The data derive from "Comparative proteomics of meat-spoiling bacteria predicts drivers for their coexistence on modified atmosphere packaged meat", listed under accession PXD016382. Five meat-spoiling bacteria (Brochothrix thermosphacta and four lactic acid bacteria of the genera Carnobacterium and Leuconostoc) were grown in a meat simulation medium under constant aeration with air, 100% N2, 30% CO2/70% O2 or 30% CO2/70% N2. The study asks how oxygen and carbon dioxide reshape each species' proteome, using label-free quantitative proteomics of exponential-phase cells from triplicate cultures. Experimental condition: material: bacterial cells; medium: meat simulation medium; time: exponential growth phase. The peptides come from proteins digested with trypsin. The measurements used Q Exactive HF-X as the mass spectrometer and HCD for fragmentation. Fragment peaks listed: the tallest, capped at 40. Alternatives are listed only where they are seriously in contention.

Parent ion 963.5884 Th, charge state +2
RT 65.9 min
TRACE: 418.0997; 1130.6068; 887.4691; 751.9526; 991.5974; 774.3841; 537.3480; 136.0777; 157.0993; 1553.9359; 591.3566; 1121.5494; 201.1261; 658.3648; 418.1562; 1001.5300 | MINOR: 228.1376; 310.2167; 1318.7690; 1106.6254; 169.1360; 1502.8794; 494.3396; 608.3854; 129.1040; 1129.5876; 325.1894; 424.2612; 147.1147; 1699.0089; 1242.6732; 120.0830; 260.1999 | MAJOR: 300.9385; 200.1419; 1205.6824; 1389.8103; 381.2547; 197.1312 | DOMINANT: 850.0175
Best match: NLPVIAIVDFDKLDLIK (90%)
PTMs: none; Molecular formula: C91H152N20O25; Precursor error: +20.0 ppm; Cleavages seen: 10 of 16; Order not fixed by the main ion series: N1-L2, F10-L15
Peaks accounted for:
850.0175	y15^2+
200.1419	a2
1205.6824	y10
1389.8103	y12
381.2547	internal-PVIA
197.1312	internal-PV
228.1376	b2
310.2167	internal-LPV
1318.7690	y11
1106.6254	y9
169.1360	internal-PV-CO
1502.8794	y13
494.3396	internal-PVIAI
608.3854	b6
129.1040	y1-H2O
325.1894	b3
424.2612	b4
147.1147	y1
1699.0089	y15
120.0830	imm(F)
260.1999	y2
751.9526	y13^2+
991.5974	y8
537.3480	b5
591.3566	b6-NH3